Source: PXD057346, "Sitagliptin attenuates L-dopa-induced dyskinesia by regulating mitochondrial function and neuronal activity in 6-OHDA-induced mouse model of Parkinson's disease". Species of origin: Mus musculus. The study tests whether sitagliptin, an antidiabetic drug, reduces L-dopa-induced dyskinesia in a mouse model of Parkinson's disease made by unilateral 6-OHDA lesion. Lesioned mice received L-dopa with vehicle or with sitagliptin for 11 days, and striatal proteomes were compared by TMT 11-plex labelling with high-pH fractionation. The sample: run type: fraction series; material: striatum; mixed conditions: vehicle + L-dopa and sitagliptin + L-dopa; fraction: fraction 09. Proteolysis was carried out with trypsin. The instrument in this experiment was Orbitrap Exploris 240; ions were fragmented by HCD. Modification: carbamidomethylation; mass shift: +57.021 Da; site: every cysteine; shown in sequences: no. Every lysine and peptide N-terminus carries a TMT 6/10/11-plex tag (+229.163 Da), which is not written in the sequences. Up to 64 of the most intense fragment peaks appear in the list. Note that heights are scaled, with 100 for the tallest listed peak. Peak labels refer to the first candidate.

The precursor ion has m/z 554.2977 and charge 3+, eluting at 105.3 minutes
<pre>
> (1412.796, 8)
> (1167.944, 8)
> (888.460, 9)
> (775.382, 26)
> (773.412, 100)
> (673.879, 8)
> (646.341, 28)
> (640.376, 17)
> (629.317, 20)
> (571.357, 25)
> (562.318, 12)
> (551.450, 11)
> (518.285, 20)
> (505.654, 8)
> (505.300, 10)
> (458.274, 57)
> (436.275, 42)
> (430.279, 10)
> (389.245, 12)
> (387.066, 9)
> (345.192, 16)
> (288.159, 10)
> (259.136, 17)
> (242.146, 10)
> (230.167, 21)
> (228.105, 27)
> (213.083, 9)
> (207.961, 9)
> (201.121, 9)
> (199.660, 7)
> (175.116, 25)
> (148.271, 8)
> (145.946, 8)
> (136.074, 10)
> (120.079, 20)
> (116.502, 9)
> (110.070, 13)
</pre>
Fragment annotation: 175.116 y1, 201.121 internal LS, 230.167 intact tag, 259.136 y2-17, 345.192 b1, 389.245 y3, 430.279 a2, 458.274 b2, 518.285 y4, 571.357 b3, 629.317 y5-17, 640.376 b4-18, 646.341 y5, 773.412 b5, 775.382 y6, 888.460 y7
First choice: DLLSDLEQEITR (prob. 99%)
Modifications: only the fixed ones | Molecular formula: C68[13C]4H122N17[15N]O26 | Precursor error: -10.2 ppm | Bonds covered: 9 of 11 | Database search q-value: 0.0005 | Protein match: mRNA export factor GLE1 (Gle1, Q8R322)